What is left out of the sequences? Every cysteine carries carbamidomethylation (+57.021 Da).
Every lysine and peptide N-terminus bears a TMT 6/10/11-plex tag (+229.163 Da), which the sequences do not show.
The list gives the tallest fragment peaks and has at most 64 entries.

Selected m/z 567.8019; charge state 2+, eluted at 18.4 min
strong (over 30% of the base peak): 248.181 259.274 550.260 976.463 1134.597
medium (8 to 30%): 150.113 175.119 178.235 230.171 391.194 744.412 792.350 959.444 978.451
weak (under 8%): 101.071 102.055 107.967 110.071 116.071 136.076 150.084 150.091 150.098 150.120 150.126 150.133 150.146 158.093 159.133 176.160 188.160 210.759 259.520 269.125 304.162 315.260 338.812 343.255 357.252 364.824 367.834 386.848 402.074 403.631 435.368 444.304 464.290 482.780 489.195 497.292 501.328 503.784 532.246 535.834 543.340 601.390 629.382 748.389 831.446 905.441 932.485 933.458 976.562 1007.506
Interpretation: LTGQDSER, 99%
PTMs: only the fixed ones
Chemical formula: C43[13C]4H80N13[15N]O18
Explained intensity: 39%
Backbone bonds with an ion: 7 of 7
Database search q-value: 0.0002
Stretches of unproven order: none
What each peak is: imm. Q at 101.071, imm. E at 102.055, y1-NH3 at 158.093, y1 at 175.119, cleaved tag at 230.171, y2 at 304.162, a1 at 315.260, b1 at 343.255, y3 at 391.194, b2 at 444.304, y4-NH3 at 489.195, b3 at 501.328, a4 at 601.390, b4 at 629.382, b5 at 744.412, y7 at 792.350, b6 at 831.446, precursor at 1134.597

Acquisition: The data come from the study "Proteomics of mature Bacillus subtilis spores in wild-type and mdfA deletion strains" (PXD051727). Biological source: Bacillus subtilis PY79. The study asks how metabolic differentiation during sporulation, which depends on the mdfA (yjbA) gene, affects the proteome of mature Bacillus subtilis spores. Wild-type and mdfA deletion spores were labelled with two TMT10plex tags (129C and 130N), combined, and split into eight high-pH reversed-phase fractions. Proteins were subjected to digestion with trypsin. Note that the instrument was Orbitrap Fusion.